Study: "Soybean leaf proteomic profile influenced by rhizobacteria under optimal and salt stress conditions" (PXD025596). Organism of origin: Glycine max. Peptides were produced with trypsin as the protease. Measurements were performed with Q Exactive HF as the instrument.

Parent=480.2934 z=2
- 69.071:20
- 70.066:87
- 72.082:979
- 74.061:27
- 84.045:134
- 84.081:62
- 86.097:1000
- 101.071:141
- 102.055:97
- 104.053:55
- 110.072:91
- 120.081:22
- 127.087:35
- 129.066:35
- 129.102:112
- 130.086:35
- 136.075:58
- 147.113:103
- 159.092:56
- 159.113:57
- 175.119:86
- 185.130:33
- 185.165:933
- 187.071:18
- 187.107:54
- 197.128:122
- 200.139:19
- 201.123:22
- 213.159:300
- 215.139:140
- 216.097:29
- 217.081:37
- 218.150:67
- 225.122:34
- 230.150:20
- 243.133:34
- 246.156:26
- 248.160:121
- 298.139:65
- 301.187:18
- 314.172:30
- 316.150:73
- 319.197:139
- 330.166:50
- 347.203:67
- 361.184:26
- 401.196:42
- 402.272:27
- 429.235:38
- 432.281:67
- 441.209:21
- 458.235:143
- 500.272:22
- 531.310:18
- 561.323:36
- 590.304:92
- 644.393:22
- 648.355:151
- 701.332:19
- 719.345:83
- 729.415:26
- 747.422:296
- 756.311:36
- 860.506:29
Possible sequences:
1. VIVSEIATK [99%]
Chemical formula: C43H78N10O14
Precursor mass error: +2.4 ppm
Share of listed intensity explained: 76%
Bonds covered: 8 of 8
Measured neutral mass: 958.572 Da
Ion assignments: imm. V (72.082) | imm. T (74.061) | imm. E-H2O (84.045) | imm. K-NH3 (84.081) | imm. L/I (86.097) | imm. E (102.055) | y(1)-H2O (129.102) | y(1)-NH3 (130.086) | y(1) (147.113) | internal VS-CO (159.113) | a(2) (185.165) | internal VS (187.107) | b(2) (213.159) | internal EI-CO (215.139) | internal SE (217.081) | internal EI-H2O (225.122) | y(2)-H2O (230.150) | internal EI (243.133) | y(2) (248.160) | internal VSE-H2O (298.139) | y(3)-H2O (301.187) | internal EIA (314.172) | internal VSE (316.150) | y(3) (319.197) | internal SEI (330.166) | internal IVSE (429.235) | y(4) (432.281) | y(5) (561.323) | y(6) (648.355) | y(7)-H2O (729.415) | y(7) (747.422) | y(8) (860.506)